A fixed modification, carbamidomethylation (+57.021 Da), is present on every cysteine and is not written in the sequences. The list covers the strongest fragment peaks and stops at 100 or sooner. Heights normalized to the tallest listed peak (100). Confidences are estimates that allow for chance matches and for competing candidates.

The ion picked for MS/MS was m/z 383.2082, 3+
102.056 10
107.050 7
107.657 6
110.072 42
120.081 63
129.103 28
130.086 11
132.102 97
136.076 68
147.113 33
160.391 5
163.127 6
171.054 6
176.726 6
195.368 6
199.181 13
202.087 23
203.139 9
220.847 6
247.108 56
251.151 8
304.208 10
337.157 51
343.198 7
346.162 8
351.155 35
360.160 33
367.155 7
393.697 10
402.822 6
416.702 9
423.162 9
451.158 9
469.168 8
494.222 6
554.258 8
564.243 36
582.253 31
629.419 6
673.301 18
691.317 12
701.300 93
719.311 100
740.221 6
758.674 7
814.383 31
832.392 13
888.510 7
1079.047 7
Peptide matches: {"ESDHIHIIAL": 0.99}
Error: -0.5 ppm | Protein match: Ubiquitin thioesterase OTUB1 (OTUB1, Q96FW1) | Position in protein: 214-223 | Organism: Homo sapiens | Cleavage: one end was not made by the enzyme
Fragment annotation: 102.056: a1, 110.072: imm H, 132.102: y1, 203.139: y2, 251.151: int(HI), 351.155: b6-H2O++, 360.160: b6++, 416.702: b7++, 451.158: b4-H2O, 469.168: b4, 554.258: a5, 564.243: b5-H2O, 582.253: b5, 691.317: a6, 701.300: b6-H2O, 719.311: b6, 814.383: b7-H2O, 832.392: b7

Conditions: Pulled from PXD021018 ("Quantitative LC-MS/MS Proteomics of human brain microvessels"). The biological source of the sample is Homo sapiens. Sample conditions: material: brain microvessels; extract: tryptic peptides (FASP). Proteins were subjected to digestion with trypsin. Spectra from Q Exactive HF, fragmentation method HCD.